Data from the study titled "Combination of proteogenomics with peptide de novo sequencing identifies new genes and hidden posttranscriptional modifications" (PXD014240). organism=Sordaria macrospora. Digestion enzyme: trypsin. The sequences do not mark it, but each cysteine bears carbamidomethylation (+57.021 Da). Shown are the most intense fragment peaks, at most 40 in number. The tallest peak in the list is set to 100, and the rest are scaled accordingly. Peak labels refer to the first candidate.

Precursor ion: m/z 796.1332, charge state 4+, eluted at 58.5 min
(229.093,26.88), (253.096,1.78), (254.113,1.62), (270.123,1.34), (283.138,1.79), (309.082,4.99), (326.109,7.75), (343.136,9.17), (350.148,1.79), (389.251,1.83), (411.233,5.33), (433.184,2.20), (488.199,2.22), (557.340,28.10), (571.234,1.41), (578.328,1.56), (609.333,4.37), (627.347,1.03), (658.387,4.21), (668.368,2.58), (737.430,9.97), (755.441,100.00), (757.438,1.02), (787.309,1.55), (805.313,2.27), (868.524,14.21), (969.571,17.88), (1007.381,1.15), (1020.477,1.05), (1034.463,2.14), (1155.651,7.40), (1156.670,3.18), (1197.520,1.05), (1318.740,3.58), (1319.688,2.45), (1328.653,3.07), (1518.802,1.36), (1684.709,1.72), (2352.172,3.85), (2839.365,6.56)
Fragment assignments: 389.25 (y3+ +NKK) | 557.34 (y5+ +PA) | 658.39 (y6+ +T) | 755.44 (y7+ +P) | 868.52 (y8+ +L) | 969.57 (y9+ +T) | 1155.65 (y10+ +W) | 578.33 (y10++) | 2352.17 (y20+) | 2839.37 (y25+) | 229.09 (b2+ +NN) | 343.14 (b3+ +N) | 737.43 (y7-H2O+) | 326.11 (b3-NH3+) | 283.14 (internal-PAN) | 350.15 (internal-YW) | 411.23 (internal-PANK) | 488.20 (internal-PSSSE) | 609.33 (internal-PTPANK)
Top candidate: NNNPSSSETSESDKWSLYWTLPTPANKK
Estimated probability: 90%
Lower-ranked matches: -
Modified residues: none
Theoretical neutral mass: 3180.5000 Da
Backbone bonds with an ion: 10 of 27
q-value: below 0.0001
Neutral mass: 3180.504 Da